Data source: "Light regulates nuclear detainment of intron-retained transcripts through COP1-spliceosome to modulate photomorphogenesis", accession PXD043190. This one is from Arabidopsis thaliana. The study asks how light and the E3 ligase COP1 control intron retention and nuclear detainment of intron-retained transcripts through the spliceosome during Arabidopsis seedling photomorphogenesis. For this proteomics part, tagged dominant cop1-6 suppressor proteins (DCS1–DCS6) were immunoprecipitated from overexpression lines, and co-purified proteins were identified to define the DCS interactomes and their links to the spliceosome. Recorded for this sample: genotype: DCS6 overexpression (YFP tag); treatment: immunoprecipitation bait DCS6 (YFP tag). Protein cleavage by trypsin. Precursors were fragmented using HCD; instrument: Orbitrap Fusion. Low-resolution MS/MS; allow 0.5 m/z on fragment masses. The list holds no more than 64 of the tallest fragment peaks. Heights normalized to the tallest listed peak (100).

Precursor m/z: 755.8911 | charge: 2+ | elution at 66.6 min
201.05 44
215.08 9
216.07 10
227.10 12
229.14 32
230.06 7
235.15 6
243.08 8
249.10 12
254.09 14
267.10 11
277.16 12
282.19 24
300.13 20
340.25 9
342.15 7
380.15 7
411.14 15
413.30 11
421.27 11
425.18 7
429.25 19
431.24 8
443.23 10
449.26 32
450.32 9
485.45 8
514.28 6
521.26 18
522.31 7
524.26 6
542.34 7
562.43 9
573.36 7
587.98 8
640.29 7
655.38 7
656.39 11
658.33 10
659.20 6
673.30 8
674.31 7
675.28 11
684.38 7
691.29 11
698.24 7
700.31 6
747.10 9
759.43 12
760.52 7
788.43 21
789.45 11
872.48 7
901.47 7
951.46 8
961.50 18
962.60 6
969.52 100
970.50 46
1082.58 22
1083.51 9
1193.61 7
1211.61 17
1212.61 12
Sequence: EAVELPLTHPELY, probability 99%
Modified residues: none
Formula: C70H107N15O22
Monoisotopic mass: 1509.7715 Da
Mass error: -2.6 ppm
Matched intensity: 56%
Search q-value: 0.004
Precursor neutral mass: 1509.768 Da
Stretches of unproven order: P10-Y13
What each peak is: 201.05 b2 | 277.16 y2-18 | 282.19 b3-18 | 300.13 b3 | 380.15 y6^2 | 411.14 b4-18 | 429.25 b4 | 485.45 y8^2 | 514.28 a5 | 521.26 y4 | 522.31 y4 M+1 | 524.26 b5-18 | 542.34 b5 | 640.29 y5-18 | 658.33 y5 | 691.29 y12^2 | 747.10 precursor-18^2 | 759.43 y6 | 760.52 y6 M+1 | 872.48 y7 | 951.46 y8-18 | 969.52 y8 | 970.50 y8 M+1 | 1082.58 y9 | 1083.51 y9 M+1 | 1193.61 y10-18 | 1211.61 y10 | 1212.61 y10 M+1